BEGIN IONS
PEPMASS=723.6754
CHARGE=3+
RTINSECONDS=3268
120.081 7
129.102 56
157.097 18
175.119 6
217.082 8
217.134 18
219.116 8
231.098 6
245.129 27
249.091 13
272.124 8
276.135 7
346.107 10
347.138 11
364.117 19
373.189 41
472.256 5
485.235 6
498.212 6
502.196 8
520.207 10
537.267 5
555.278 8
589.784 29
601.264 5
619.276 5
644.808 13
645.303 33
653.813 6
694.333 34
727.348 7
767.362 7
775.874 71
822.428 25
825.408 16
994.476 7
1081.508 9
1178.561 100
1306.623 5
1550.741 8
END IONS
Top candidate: GVDTM(ox)VPFQPSGDKPVYC(cam)R - 0.99
Mods: oxidation on M5 and carbamidomethylation on C18
Error: +0.6 ppm
Intensity explained: 96%
Fragment annotation: y1 (175.119), y3 (498.212), y5 (694.333), y6 (822.428), y8 (994.476), y9 (1081.508), y10 (1178.561), y10++ (589.784), y11 (1306.623), y11++ (653.813), y12++ (727.348), y13 (1550.741), y13++ (775.874), y14++ (825.408), b2 (157.097), b3 (272.124), b5 (520.207), b6 (619.276), y11-H2O++ (644.808), y11-NH3++ (645.303), y13-NH3++ (767.362), b5-H2O (502.196), b6-CH4SO (555.278), b6-H2O (601.264), a2 (129.102), internal-DT (217.082), internal-PF-CO (217.134), internal-PF (245.129), internal-TM(ox) (249.091), internal-FQ (276.135), internal-DTM(ox)-H2O (346.107), internal-DTM(ox) (364.117), internal-PFQ (373.189), internal-VPFQ (472.256), internal-PSGDK (485.235), imm(F) (120.081)

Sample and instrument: Proteins were digested with trypsin. Precursors were fragmented using HCD; instrument: Orbitrap Exploris 480.